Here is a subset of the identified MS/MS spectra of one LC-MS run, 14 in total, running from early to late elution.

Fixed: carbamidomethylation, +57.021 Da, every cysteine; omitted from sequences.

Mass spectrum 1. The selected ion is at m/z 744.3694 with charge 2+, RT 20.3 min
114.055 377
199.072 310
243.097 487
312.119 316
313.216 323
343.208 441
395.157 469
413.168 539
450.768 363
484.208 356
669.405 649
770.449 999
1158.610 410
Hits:
  [+42.0106]-AESTATDTPTKPAR (0.90)
Formula: C61H102N18O25 | Bonds covered: 6 of 13 | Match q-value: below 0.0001 | Observed mass: 1486.724 Da | Order not fixed by the main ion series: T4-D7, P9-K11, P12-R14
Peak assignments:
  114.055 b1
  243.097 b2
  312.119 b3-H2O
  343.208 y3
  413.168 b4-H2O
  484.208 b5-H2O
  669.405 y6
  770.449 y7
  1158.610 y11

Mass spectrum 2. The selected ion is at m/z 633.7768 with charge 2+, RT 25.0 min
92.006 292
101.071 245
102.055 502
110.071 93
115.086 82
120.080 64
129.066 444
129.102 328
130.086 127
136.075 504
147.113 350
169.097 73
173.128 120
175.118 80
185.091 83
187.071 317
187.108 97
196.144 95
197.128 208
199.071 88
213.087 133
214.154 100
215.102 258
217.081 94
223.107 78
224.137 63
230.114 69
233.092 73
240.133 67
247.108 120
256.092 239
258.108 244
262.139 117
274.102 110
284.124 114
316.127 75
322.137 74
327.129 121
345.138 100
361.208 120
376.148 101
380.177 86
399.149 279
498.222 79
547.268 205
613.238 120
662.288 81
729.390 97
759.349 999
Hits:
  AGESYPDADVDK (0.99)
Formula: C53H79N13O23 | Bonds covered: 9 of 11 | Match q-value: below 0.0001 | Observed mass: 1265.539 Da | Order not fixed by the main ion series: A1-G2, A8-D9
Peak assignments:
  101.071 a2
  102.055 Imm-E
  129.066 b2
  129.102 y1-H2O
  130.086 y1-NH3
  136.075 Imm-Y
  147.113 y1
  185.091 int PD-CO
  187.071 int GE
  187.108 int DV-CO
  199.071 int ES-H2O
  213.087 int PD
  215.102 int DV
  217.081 int ES
  230.114 a3
  256.092 int GES-H2O
  258.108 b3
  262.139 y2
  274.102 int GES
  284.124 int PDA
  327.129 b4-H2O
  345.138 b4
  361.208 y3
  376.148 int YPD
  380.177 y7++
  399.149 int PDAD
  547.268 y5
  662.288 y6
  759.349 y7

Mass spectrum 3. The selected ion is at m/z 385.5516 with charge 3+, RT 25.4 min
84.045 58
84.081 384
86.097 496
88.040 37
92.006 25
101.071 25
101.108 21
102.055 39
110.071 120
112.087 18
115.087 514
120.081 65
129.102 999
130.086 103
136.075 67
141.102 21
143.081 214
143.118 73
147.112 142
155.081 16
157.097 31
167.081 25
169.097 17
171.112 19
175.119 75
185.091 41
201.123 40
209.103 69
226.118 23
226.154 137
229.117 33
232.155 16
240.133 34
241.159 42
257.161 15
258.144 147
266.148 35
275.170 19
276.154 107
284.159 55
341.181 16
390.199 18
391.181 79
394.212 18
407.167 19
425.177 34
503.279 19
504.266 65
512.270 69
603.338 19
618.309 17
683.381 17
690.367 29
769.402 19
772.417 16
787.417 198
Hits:
  AAPKPSVLDEK (0.99)
Formula: C51H87N13O17 | Bonds covered: 9 of 10 | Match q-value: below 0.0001 | Observed mass: 1153.633 Da | Order not fixed by the main ion series: none
Peak assignments:
  84.045 Imm-E-H2O
  84.081 Imm-K-NH3
  86.097 Imm-L/I
  88.040 Imm-D
  101.108 Imm-K
  102.055 Imm-E
  115.087 a2
  129.102 y1-H2O
  130.086 y1-NH3
  141.102 int AP-CO
  143.081 b2
  147.112 y1
  157.097 int PS-CO
  167.081 int PS-H2O
  169.097 int AP
  185.091 int PS
  201.123 int LD-CO
  226.154 int PK
  229.117 int LD
  240.133 b3
  258.144 y2-H2O
  266.148 int PSV-H2O
  276.154 y2
  284.159 int PSV
  391.181 y3
  394.212 y7++
  504.266 y4
  512.270 int PSVLD
  603.338 y5
  690.367 y6
  769.402 y7-H2O
  787.417 y7

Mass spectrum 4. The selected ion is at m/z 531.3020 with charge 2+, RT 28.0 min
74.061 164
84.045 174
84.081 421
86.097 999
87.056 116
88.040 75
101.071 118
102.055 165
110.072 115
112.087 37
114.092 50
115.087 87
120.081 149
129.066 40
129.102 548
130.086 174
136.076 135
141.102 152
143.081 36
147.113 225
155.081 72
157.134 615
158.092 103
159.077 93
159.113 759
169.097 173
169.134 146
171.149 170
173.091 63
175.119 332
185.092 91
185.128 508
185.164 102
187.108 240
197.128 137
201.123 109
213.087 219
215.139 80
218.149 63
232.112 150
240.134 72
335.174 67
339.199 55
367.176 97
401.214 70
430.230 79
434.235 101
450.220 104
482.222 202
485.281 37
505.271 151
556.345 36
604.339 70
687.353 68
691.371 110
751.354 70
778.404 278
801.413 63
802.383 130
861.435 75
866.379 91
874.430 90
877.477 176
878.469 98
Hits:
  AIVSSVAGTTR (0.99)
Formula: C44H80N14O16 | Bonds covered: 7 of 10 | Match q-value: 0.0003 | Observed mass: 1060.589 Da | Order not fixed by the main ion series: A1-I2, G8-T10
Peak assignments:
  74.061 Imm-T
  86.097 Imm-L/I
  112.087 Imm-R-NH3
  157.134 a2
  158.092 y1-NH3
  175.119 y1
  185.128 b2
  434.235 y4
  505.271 y5
  604.339 y6
  691.371 y7
  778.404 y8
  877.477 y9

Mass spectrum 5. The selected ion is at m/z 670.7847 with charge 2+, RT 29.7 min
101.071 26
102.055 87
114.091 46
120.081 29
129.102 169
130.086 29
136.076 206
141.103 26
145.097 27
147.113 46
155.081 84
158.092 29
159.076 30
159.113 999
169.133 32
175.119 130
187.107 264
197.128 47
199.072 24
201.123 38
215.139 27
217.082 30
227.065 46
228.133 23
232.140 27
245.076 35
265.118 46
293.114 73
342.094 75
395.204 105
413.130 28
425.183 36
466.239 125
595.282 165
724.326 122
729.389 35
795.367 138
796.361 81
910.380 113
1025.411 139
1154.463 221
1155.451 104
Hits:
  SVEDDAEEAGYR (0.99)
Formula: C54H81N15O25 | Bonds covered: 9 of 11 | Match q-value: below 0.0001 | Observed mass: 1339.555 Da | Order not fixed by the main ion series: S1-V2, G10-Y11
Peak assignments:
  102.055 Imm-E
  136.076 Imm-Y
  158.092 y1-NH3
  159.113 a2
  175.119 y1
  187.107 b2
  217.082 int ED-CO
  227.065 int ED-H2O
  245.076 int ED
  395.204 y3
  466.239 y4
  595.282 y5
  724.326 y6
  795.367 y7
  910.380 y8
  1025.411 y9
  1154.463 y10

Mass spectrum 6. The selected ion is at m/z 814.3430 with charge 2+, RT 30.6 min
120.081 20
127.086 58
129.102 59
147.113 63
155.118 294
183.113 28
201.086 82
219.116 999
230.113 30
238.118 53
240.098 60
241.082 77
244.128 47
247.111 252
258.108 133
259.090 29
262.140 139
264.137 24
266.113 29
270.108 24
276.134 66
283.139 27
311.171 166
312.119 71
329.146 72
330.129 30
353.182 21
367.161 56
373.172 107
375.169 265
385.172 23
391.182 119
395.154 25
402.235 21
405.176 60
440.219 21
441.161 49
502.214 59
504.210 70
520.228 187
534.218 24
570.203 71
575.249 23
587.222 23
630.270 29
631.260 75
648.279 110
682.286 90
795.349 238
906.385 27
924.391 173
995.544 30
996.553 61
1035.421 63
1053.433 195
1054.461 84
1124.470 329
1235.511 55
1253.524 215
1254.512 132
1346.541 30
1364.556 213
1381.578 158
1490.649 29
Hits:
  M[+15.9949]VQEAEEFQEEDK (0.99)
Formula: C67H102N16O29S | Bonds covered: 11 of 12 | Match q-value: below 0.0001 | Observed mass: 1626.671 Da | Order not fixed by the main ion series: M1-V2
Peak assignments:
  120.081 Imm-F
  129.102 y1-H2O
  147.113 y1
  183.113 b2-CH4SO
  201.086 int EA
  219.116 a2
  230.113 int QE-CO
  240.098 int QE-H2O
  241.082 int EE-H2O
  244.128 y2-H2O
  247.111 b2
  258.108 int QE
  259.090 int EE
  262.140 y2
  276.134 int FQ
  311.171 b3-CH4SO
  312.119 int EAE-H2O
  329.146 int QEA
  330.129 int EAE
  373.172 y3-H2O
  375.169 b3
  391.182 y3
  405.176 int EFQ
  502.214 y4-H2O
  504.210 b4
  520.228 y4
  534.218 int EEFQ
  575.249 b5
  630.270 y5-H2O
  631.260 y5-NH3
  648.279 y5
  682.286 y11-H2O++
  795.349 y6
  906.385 y7-H2O
  924.391 y7
  1035.421 y8-H2O
  1053.433 y8
  1124.470 y9
  1235.511 y10-H2O
  1253.524 y10
  1364.556 y11-NH3
  1381.578 y11

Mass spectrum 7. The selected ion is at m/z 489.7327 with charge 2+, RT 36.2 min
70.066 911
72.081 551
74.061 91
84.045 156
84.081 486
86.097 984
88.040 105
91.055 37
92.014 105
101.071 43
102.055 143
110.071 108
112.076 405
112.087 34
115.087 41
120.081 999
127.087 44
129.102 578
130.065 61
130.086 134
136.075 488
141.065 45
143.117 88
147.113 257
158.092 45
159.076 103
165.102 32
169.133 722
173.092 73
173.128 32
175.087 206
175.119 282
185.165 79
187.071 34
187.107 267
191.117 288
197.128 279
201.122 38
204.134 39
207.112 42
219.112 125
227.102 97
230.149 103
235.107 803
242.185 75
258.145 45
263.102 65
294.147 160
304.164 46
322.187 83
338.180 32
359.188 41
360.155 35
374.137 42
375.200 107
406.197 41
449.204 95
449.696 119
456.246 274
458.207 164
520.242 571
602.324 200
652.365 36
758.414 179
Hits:
  DFPVPEM[+15.9949]K (0.98)
Formula: C44H67N9O14S | Bonds covered: 5 of 7 | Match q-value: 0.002 | Observed mass: 977.451 Da | Order not fixed by the main ion series: D1-F2, P5-E6
Peak assignments:
  70.066 Imm-P
  72.081 Imm-V
  84.045 Imm-E-H2O
  84.081 Imm-K-NH3
  88.040 a1
  102.055 Imm-E
  120.081 Imm-F
  129.102 y1-H2O
  130.086 y1-NH3
  147.113 y1
  230.149 y2-CH4SO
  235.107 a2
  263.102 b2
  294.147 y2
  360.155 b3
  374.137 int PEM[+15.9949]
  456.246 y4-CH4SO
  520.242 y4
  652.365 y6-CH4SO

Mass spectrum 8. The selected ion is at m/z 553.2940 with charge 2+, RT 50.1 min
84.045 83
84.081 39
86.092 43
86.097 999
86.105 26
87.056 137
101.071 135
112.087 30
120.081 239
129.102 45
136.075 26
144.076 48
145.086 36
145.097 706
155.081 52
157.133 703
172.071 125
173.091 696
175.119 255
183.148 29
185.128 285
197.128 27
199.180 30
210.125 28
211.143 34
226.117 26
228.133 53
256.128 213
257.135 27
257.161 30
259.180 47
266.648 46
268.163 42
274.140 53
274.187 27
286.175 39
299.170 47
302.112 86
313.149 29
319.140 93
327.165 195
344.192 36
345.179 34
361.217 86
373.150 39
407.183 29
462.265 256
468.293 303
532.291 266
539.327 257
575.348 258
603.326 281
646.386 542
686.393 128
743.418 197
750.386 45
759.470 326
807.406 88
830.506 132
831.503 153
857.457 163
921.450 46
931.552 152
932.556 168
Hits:
  ALNGFAPIM[+15.9949]R (0.99)
Formula: C49H80N14O13S | Bonds covered: 6 of 9 | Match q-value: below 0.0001 | Observed mass: 1104.573 Da | Order not fixed by the main ion series: A1-L2, P7-M9
Peak assignments:
  86.097 Imm-L/I
  87.056 Imm-N
  112.087 Imm-R-NH3
  120.081 Imm-F
  157.133 a2
  175.119 y1
  185.128 b2
  299.170 b3
  319.140 int NGF
  468.293 y4-CH4SO
  532.291 y4
  539.327 y5-CH4SO
  603.326 y5
  686.393 y6-CH4SO
  743.418 y7-CH4SO
  750.386 y6
  807.406 y7
  857.457 y8-CH4SO
  921.450 y8

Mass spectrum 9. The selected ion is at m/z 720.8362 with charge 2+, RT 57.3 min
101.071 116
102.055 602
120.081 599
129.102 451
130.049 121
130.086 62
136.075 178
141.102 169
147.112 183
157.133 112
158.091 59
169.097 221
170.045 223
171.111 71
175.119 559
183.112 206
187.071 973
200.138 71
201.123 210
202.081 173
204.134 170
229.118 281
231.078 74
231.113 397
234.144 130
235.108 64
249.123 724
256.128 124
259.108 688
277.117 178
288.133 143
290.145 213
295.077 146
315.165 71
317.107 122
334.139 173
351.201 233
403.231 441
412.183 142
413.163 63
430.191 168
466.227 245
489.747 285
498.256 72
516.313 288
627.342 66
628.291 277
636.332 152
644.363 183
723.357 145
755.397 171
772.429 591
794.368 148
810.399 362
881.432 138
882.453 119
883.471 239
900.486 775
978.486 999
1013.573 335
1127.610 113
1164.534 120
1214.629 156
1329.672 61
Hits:
  EFGEPASSGIDFGK (0.99)
Formula: C64H93N15O23 | Bonds covered: 11 of 13 | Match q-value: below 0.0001 | Observed mass: 1439.658 Da | Order not fixed by the main ion series: E1-F2, G9-I10
Peak assignments:
  102.055 a1
  120.081 Imm-F
  129.102 y1-H2O
  130.086 y1-NH3
  147.112 y1
  204.134 y2
  249.123 a2
  256.128 int PAS
  259.108 b2-H2O
  277.117 b2
  334.139 b3
  351.201 y3
  466.227 y4
  489.747 y10++
  636.332 y6
  723.357 y7
  810.399 y8
  881.432 y9
  978.486 y10

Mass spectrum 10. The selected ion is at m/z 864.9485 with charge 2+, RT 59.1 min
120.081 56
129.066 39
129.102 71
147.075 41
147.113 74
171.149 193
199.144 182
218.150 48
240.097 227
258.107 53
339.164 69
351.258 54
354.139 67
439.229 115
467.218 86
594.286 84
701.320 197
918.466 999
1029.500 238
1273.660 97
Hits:
  VVEQGGLQPGGLNFDAK (0.90)
Formula: C76H121N21O25 | Bonds covered: 6 of 16 | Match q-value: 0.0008 | Observed mass: 1727.882 Da | Order not fixed by the main ion series: E3-Q4, G5-Q8, P9-L12, N13-D15
Peak assignments:
  120.081 Imm-F
  129.102 y1-H2O
  147.113 y1
  171.149 a2
  199.144 b2
  218.150 y2
  240.097 int EQ-H2O
  258.107 int EQ
  439.229 int PGGLN
  594.286 y5
  918.466 y9
  1029.500 y10-NH3
  1273.660 y13

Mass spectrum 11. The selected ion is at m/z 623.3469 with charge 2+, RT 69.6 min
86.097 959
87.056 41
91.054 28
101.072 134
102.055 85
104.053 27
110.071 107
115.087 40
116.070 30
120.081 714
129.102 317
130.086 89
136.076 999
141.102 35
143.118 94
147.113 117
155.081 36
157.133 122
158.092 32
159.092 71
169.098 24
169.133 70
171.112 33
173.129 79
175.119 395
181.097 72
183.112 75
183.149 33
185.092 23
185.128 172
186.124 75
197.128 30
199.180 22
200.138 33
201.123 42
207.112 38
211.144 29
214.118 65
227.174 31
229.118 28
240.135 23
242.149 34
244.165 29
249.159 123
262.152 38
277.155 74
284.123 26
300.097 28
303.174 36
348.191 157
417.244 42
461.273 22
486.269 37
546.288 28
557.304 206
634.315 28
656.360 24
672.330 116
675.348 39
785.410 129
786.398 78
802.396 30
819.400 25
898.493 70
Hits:
  ALYLIDAPVDR (0.99)
Formula: C57H92N14O17 | Bonds covered: 7 of 10 | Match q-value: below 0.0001 | Observed mass: 1244.679 Da | Order not fixed by the main ion series: A1-L2, P8-D10
Peak assignments:
  86.097 Imm-L/I
  136.076 Imm-Y
  141.102 int AP-CO
  157.133 a2
  158.092 y1-NH3
  169.098 int AP
  169.133 int PV-CO
  175.119 y1
  185.128 b2
  197.128 int PV
  199.180 int LI-CO
  201.123 int ID-CO
  227.174 int LI
  229.118 int ID
  249.159 int LY-CO
  277.155 int LY
  284.123 int DAP
  348.191 b3
  461.273 b4
  486.269 y4
  557.304 y5
  672.330 y6
  785.410 y7
  898.493 y8

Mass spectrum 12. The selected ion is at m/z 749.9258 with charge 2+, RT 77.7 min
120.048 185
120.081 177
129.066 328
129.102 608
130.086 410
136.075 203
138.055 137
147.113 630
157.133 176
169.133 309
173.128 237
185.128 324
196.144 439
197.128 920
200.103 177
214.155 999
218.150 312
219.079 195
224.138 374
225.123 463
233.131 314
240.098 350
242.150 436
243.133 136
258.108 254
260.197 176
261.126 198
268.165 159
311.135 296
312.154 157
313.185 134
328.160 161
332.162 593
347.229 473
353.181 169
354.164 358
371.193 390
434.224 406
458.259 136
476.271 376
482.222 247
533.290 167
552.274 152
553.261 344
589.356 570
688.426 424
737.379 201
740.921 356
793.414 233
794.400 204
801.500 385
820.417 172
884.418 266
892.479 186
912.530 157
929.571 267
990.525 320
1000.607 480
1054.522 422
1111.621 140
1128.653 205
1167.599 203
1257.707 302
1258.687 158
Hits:
  QLEQAQLVIESIK (0.99)
Formula: C66H115N17O22 | Bonds covered: 11 of 12 | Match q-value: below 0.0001 | Observed mass: 1497.837 Da | Order not fixed by the main ion series: Q1-L2
Peak assignments:
  129.102 y1-H2O
  130.086 y1-NH3
  147.113 y1
  200.103 int QA
  214.155 a2
  224.138 b2-H2O
  225.123 b2-NH3
  240.098 int EQ-H2O
  242.150 b2
  243.133 int LE
  258.108 int EQ
  260.197 y2
  313.185 int AQL
  328.160 int QAQ
  347.229 y3
  353.181 b3-H2O
  354.164 b3-NH3
  371.193 b3
  458.259 y4-H2O
  476.271 y4
  482.222 b4-NH3
  552.274 b5-H2O
  553.261 b5-NH3
  589.356 y5
  688.426 y6
  740.921 precursor-H2O++
  793.414 b7-H2O
  794.400 b7-NH3
  801.500 y7
  892.479 b8-H2O
  912.530 y8-NH3
  929.571 y8
  1000.607 y9
  1128.653 y10
  1257.707 y11

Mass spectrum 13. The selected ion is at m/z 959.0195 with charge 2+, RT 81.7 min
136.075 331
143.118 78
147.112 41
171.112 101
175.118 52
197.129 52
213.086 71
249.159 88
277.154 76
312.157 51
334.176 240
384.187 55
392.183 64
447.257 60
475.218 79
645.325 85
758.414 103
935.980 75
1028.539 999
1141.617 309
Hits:
  AVYIDTIIPGTQAANLEK (0.90)
Formula: C86H141N21O28 | Bonds covered: 6 of 17 | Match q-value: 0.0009 | Observed mass: 1916.024 Da | Order not fixed by the main ion series: A1-V2, D5-I7, P9-E17
Peak assignments:
  136.075 Imm-Y
  143.118 a2
  147.112 y1
  171.112 b2
  249.159 int YI-CO
  277.154 int YI
  334.176 b3
  384.187 int PGTQ
  392.183 int YID
  447.257 b4
  645.325 b6-H2O
  758.414 b7-H2O
  1028.539 y10
  1141.617 y11

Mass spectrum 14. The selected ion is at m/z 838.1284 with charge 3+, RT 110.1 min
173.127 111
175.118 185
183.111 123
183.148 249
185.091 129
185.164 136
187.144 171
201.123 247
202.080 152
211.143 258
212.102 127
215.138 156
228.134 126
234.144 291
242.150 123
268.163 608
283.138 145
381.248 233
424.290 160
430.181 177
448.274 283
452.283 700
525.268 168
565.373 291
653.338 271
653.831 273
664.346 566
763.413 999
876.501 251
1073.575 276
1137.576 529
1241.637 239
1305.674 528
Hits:
  AVPLGLALLSASNPANM[+15.9949]IVTDTLSK (0.90)
Formula: C110H190N28O36S | Bonds covered: 9 of 24 | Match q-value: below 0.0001 | Observed mass: 2511.363 Da | Order not fixed by the main ion series: A1-P3, G5-N13, P14-A15, N16-M17, T20-D21, T22-L23, S24-K25
Peak assignments:
  173.127 int LS-CO
  183.111 int LS-H2O
  183.148 int PL-CO
  187.144 int TL-CO
  201.123 int LS
  202.080 int SN
  211.143 int PL
  212.102 int NP
  215.138 int TL
  234.144 y2
  242.150 int GLA
  268.163 b3
  283.138 int NPA
  381.248 b4
  448.274 y4
  452.283 int PLGLA
  653.338 y12++
  664.346 y6
  763.413 y7
  876.501 y8
  1073.575 y10-CH4SO
  1137.576 y10
  1305.674 y12

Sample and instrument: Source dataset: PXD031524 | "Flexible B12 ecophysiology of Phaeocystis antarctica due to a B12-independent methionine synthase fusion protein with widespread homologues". Origin (species): Phaeocystis antarctica. The digest was prepared with trypsin. Measurements were performed with Q Exactive as the instrument.